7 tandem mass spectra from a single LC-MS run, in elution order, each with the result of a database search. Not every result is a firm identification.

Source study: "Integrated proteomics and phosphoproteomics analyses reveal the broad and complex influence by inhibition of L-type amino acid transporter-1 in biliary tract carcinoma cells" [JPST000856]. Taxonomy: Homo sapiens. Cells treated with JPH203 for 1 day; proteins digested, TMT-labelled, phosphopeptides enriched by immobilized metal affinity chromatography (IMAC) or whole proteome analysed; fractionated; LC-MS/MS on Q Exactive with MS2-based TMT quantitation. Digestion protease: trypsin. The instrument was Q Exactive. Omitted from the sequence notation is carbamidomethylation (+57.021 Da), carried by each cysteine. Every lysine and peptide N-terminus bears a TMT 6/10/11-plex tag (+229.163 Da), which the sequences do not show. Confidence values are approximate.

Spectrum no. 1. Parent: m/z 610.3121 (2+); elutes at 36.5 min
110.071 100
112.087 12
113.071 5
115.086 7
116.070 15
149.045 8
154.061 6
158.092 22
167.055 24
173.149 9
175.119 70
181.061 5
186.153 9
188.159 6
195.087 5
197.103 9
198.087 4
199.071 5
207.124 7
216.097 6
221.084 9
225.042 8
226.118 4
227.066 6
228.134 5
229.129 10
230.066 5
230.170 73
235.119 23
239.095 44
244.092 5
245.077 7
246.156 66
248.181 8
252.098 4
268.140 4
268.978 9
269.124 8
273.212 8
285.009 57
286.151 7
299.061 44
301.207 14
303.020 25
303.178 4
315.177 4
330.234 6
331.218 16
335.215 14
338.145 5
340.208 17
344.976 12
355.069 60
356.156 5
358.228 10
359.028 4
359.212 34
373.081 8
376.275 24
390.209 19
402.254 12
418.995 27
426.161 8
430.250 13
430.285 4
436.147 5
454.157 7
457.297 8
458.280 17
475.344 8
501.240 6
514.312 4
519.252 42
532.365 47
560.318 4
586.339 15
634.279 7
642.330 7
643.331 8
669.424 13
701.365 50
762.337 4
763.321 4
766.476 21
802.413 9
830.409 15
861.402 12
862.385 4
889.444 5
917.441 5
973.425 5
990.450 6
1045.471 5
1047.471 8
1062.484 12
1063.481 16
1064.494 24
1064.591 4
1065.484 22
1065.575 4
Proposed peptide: Q[+0.9840]VQDESQR (confidence 95%)
PTMs: deamidation on Q1 | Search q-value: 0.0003 | Precursor neutral mass: 1218.610 Da
What each peak is: 175.119 is y1; 303.178 is y2; 390.209 is y3; 519.252 is y4; 634.279 is y5; 762.337 is y6; 861.402 is y7; 359.212 is b1; 458.280 is b2; 586.339 is b3; 701.365 is b4; 830.409 is b5; 917.441 is b6; 158.092 is y1-NH3; 286.151 is y2-NH3; 501.240 is y4-H2O; 331.218 is a1; 430.285 is a2; 802.413 is a5; 889.444 is a6; 112.087 is Imm-R-NH3; 230.170 is cleaved tag

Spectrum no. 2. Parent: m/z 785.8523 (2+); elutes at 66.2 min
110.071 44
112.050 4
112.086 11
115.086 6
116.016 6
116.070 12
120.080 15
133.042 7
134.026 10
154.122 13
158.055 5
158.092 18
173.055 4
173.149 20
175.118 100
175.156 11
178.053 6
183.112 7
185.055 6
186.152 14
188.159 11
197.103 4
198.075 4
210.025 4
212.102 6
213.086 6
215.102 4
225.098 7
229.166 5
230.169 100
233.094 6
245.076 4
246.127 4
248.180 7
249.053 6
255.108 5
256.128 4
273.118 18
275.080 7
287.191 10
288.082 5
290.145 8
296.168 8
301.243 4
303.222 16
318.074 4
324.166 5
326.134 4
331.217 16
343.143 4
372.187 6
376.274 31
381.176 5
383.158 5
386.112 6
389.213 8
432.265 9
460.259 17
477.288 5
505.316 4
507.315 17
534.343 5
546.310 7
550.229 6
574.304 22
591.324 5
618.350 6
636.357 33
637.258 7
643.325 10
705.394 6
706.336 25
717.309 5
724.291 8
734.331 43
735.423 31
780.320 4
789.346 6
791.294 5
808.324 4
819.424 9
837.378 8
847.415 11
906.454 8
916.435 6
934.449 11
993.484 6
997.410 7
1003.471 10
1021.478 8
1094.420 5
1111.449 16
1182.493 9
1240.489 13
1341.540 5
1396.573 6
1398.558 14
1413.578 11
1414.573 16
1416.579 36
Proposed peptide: no peptide assigned
Precursor neutral mass: 1569.690 Da

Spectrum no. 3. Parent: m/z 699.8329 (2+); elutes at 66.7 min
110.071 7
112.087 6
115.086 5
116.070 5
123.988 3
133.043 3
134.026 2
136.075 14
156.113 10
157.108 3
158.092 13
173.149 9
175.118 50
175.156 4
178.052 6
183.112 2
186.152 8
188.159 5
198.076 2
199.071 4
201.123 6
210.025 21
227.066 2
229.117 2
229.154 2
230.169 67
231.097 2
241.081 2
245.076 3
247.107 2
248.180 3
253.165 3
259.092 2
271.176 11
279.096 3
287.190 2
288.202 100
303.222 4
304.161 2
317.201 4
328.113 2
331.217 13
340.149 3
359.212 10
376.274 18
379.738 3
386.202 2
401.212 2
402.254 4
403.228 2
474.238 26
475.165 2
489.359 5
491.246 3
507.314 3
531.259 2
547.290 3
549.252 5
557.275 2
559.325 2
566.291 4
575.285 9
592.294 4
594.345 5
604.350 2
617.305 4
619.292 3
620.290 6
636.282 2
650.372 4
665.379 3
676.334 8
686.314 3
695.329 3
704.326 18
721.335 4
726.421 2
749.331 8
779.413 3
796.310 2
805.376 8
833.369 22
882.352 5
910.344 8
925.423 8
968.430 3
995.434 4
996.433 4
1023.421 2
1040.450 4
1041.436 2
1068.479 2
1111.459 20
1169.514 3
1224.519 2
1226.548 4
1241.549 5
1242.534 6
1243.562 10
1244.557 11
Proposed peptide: EDTEEYN[+0.9840]LR (confidence 99%)
PTMs: deamidation on N7 | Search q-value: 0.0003 | Precursor neutral mass: 1397.651 Da
What each peak is: 175.118 is y1; 288.202 is y2; 403.228 is y3; 566.291 is y4; 695.329 is y5; 925.423 is y7; 1040.450 is y8; 359.212 is b1; 474.238 is b2; 575.285 is b3; 704.326 is b4; 833.369 is b5; 996.433 is b6; 1111.459 is b7; 157.108 is y1-H2O; 158.092 is y1-NH3; 271.176 is y2-NH3; 386.202 is y3-NH3; 1023.421 is y8-NH3; 557.275 is b3-H2O; 686.314 is b4-H2O; 331.217 is a1; 547.290 is a3; 676.334 is a4; 805.376 is a5; 201.123 is N[+0.9840]L-CO internal; 229.117 is N[+0.9840]L internal; 231.097 is TE internal; 241.081 is EE-H2O internal; 259.092 is EE internal; 279.096 is YN[+0.9840] internal; 475.165 is DTEE internal; 112.087 is Imm-R-NH3; 136.075 is Imm-Y; 230.169 is cleaved tag

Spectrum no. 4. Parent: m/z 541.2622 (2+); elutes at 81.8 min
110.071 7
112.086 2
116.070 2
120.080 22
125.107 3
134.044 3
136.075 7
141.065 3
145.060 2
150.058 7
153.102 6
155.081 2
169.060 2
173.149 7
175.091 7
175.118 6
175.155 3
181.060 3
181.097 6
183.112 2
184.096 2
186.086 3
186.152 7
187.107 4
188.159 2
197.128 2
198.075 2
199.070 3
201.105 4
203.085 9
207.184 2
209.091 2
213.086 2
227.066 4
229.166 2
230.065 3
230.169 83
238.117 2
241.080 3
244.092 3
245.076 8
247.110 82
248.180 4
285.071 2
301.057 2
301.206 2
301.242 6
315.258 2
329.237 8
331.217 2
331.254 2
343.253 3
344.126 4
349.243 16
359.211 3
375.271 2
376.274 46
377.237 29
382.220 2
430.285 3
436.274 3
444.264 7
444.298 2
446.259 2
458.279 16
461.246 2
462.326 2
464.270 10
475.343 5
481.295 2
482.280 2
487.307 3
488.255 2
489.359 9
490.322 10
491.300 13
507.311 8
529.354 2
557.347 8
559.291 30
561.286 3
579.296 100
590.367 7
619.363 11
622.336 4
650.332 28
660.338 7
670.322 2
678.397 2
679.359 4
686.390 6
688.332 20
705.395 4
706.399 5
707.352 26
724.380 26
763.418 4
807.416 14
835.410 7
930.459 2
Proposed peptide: FSDAGQPM (confidence 99%)
PTMs: only the fixed ones | Precursor neutral mass: 1080.510 Da
What each peak is: 150.058 is y1; 247.110 is y2; 377.237 is b1; 464.270 is b2; 579.296 is b3; 650.332 is b4; 707.352 is b5; 835.410 is b6; 446.259 is b2-H2O; 561.286 is b3-H2O; 349.243 is a1; 436.274 is a2; 622.336 is a4; 679.359 is a5; 807.416 is a6; 244.092 is DAG internal; 120.080 is Imm-F; 230.169 is cleaved tag

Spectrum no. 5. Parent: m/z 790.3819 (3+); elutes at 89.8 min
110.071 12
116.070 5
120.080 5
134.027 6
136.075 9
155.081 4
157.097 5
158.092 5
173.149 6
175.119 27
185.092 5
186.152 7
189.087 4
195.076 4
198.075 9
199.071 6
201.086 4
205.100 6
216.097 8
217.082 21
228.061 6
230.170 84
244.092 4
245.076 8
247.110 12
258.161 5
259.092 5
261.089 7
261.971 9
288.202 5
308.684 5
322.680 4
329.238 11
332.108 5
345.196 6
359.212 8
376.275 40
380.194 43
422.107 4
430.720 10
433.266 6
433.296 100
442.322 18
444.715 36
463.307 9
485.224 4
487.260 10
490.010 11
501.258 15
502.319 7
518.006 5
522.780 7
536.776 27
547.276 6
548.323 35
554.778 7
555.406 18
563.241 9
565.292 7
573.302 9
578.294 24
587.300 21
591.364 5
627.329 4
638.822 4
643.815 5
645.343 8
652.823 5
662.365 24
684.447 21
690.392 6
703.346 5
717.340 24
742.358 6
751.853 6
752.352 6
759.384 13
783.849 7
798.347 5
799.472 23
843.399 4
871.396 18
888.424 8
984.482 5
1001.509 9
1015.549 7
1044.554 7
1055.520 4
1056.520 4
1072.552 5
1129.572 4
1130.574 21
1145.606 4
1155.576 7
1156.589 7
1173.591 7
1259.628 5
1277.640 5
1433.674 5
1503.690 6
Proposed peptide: EREDEIATMECINN[+0.9840]GK at M+1 (confidence 45%); alternatively EREDEIATMECIN[+0.9840]N[+0.9840]GK (confidence 10%)
Precursor neutral mass: 2368.124 Da (M+1 peak)
What each peak is (first sequence): 376.275 is y1; 433.296 is y2; 548.323 is y3; 662.365 is y4; 359.212 is b1; 258.161 is b2++; 322.680 is b3++; 759.384 is b4; 380.194 is b4++; 888.424 is b5; 444.715 is b5++; 1001.509 is b6; 501.258 is b6++; 1072.552 is b7; 536.776 is b7++; 1173.591 is b8; 587.300 is b8++; 652.823 is b9++; 1433.674 is b10; 717.340 is b10++; 645.343 is y4-NH3; 627.329 is b3-NH3; 742.358 is b4-NH3; 871.396 is b5-NH3; 984.482 is b6-NH3; 1055.520 is b7-NH3; 1155.576 is b8-H2O; 578.294 is b8-H2O++; 643.815 is b9-H2O++; 1044.554 is a7; 217.082 is ED-CO internal; 245.076 is ED internal; 261.089 is ME internal; 230.170 is cleaved tag; 1056.520 is b7-NH3 13C; 1156.589 is b8-H2O 13C

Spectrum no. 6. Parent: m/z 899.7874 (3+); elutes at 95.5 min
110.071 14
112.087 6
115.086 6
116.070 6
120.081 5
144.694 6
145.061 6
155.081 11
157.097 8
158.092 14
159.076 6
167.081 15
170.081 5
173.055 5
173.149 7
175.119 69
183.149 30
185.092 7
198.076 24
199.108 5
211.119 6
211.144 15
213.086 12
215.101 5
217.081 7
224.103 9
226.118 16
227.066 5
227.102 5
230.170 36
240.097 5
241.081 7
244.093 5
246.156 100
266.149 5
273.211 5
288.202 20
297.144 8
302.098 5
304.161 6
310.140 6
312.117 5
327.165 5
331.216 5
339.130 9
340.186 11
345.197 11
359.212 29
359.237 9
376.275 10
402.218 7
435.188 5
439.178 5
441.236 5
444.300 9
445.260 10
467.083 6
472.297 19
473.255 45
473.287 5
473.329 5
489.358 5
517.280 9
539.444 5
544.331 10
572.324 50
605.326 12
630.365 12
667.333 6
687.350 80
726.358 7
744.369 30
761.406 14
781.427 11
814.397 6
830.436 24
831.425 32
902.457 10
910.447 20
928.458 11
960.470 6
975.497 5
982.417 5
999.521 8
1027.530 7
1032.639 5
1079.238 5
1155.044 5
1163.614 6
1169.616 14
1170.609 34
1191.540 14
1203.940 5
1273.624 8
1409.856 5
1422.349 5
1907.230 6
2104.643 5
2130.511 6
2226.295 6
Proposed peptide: DGAVN[+0.9840]GPSVVGDQTPIEPQ[+0.9840]TSIER (confidence 90%); alternatively DGAVN[+0.9840]GPSVVGDQ[+0.9840]TPIEPQTSIER (confidence 5%)
PTMs: deamidation on N5 and deamidation on Q19 | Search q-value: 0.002 | Precursor neutral mass: 2696.340 Da
What each peak is (first sequence): 175.119 is y1; 304.161 is y2; 605.326 is y5; 831.425 is y7; 960.470 is y8; 1170.609 is y10; 345.197 is b1; 402.218 is b2; 473.255 is b3; 572.324 is b4; 687.350 is b5; 744.369 is b6; 928.458 is b8; 1027.530 is b9; 158.092 is y1-NH3; 814.397 is y7-NH3; 726.358 is b6-H2O; 910.447 is b8-H2O; 445.260 is a3; 544.331 is a4; 327.165 is QTP internal; 340.186 is PIE internal; 441.236 is TPIE internal; 667.333 is PIEPQ[+0.9840]T internal; 112.087 is Imm-R-NH3; 230.170 is cleaved tag

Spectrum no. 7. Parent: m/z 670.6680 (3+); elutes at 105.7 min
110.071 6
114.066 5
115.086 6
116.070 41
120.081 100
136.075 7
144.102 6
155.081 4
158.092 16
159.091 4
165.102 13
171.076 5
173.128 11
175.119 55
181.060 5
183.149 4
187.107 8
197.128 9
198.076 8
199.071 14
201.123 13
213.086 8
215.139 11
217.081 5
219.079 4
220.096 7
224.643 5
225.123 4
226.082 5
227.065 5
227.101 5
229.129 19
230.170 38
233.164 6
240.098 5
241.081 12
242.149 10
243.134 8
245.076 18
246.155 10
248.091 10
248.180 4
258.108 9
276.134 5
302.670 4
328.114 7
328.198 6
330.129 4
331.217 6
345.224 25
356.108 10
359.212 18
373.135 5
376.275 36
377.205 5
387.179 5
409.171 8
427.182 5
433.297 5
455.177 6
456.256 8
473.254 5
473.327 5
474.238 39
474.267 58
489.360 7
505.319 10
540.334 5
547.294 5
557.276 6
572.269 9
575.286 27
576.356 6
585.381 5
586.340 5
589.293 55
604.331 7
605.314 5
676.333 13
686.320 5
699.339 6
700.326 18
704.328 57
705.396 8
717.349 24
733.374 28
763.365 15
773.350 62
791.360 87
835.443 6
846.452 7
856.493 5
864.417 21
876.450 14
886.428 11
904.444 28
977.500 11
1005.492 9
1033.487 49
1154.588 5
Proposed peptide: EDTESLEIFQN[+0.9840]EVAR (confidence 99%)
PTMs: deamidation on N11 | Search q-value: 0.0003 | Precursor neutral mass: 2008.982 Da
What each peak is: 175.119 is y1; 246.155 is y2; 345.224 is y3; 474.267 is y4; 589.293 is y5; 717.349 is y6; 864.417 is y7; 977.500 is y8; 359.212 is b1; 474.238 is b2; 575.286 is b3; 704.328 is b4; 791.360 is b5; 904.444 is b6; 1033.487 is b7; 158.092 is y1-NH3; 229.129 is y2-NH3; 328.198 is y3-NH3; 456.256 is y4-H2O; 572.269 is y5-NH3; 699.339 is y6-H2O; 700.326 is y6-NH3; 557.276 is b3-H2O; 686.320 is b4-H2O; 773.350 is b5-H2O; 886.428 is b6-H2O; 331.217 is a1; 547.294 is a3; 676.333 is a4; 763.365 is a5; 876.450 is a6; 1005.492 is p++; 173.128 is SL-CO internal; 199.071 is DT-H2O internal; 201.123 is SL internal; 215.139 is LE-CO internal; 217.081 is DT internal; 225.123 is LE-H2O internal; 227.065 is N[+0.9840]E-H2O internal; 243.134 is LE internal; 245.076 is N[+0.9840]E internal; 276.134 is FQ internal; 373.135 is QN[+0.9840]E internal; 120.081 is Imm-F; 230.170 is cleaved tag